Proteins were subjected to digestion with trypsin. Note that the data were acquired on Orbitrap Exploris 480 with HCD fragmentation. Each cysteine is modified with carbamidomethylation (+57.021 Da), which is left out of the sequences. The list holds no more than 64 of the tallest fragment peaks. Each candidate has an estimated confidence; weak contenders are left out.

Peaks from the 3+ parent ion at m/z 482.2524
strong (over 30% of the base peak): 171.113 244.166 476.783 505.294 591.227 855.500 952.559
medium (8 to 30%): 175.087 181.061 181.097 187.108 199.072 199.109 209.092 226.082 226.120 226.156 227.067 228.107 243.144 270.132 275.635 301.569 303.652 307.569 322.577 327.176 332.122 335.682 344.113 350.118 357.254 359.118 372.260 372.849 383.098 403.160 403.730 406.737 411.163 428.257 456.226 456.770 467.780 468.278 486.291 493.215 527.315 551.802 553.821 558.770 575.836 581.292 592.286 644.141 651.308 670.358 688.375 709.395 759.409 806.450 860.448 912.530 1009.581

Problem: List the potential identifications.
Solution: QDVNKTAW[Oxidation]ELPK (confidence 90%)

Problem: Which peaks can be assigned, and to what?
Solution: 244.166 y2 +PK; 357.254 y3 +L; 486.291 y4 +E; 688.375 y5 +W[Oxidation]; 759.409 y6 +A; 860.448 y7 +T; 551.802 y9^2 +NK; 226.156 y2-H2O; 468.278 y4-H2O; 670.358 y5-H2O; 335.682 y5-H2O^2; 226.082 b2-H2O; 227.067 b2-NH3; 592.286 b10-H2O^2

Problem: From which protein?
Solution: Mitogen-activated protein kinase 13 (MAPK13, O15264), residues 12 to 23.

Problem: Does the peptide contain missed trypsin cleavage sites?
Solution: Missed cleavages: 1; C-terminal to K5.